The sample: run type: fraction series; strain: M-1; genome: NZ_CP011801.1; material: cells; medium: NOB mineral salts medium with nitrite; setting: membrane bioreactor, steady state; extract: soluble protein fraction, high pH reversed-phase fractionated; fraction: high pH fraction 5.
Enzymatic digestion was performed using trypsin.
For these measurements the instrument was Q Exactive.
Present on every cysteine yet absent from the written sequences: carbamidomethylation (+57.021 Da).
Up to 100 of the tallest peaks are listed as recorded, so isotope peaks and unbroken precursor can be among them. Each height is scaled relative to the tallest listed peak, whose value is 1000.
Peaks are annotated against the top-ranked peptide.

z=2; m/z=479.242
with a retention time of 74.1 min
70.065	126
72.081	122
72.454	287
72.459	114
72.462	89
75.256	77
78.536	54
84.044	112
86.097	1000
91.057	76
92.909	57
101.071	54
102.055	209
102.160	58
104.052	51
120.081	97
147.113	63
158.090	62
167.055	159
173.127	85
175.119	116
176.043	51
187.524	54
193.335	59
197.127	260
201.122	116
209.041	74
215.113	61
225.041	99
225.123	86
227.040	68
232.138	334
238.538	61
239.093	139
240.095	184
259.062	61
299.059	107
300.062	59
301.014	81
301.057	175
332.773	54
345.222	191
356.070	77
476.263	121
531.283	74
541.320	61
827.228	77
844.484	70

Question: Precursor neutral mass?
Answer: Subtract 1.00728 from the m/z and multiply the result by 2: 956.469 Da.

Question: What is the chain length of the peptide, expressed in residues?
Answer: It contains 8 residues.

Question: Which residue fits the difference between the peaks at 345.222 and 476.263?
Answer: Spacing 131.041 -> methionine (M), residue mass 131.040.

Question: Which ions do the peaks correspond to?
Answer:
mz,ion
175.119,y1 +R
232.138,y2 +G
345.222,y3 +L
476.263,y4 +M
225.123,b2 +[Gln->pyro-Glu]-QL
158.090,y1-17
215.113,y2-17
84.044,a1
197.127,a2
86.097,L/I immonium
101.071,Q immonium
102.055,E immonium
104.052,M immonium

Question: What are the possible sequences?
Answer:
* [Gln->pyro-Glu]-QLEQMLGR (0.99)

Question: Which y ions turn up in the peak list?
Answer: y1, y2, y3 and y4.

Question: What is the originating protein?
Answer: Lon protease (lon, A0A0K2GCP9), residues 545 to 552.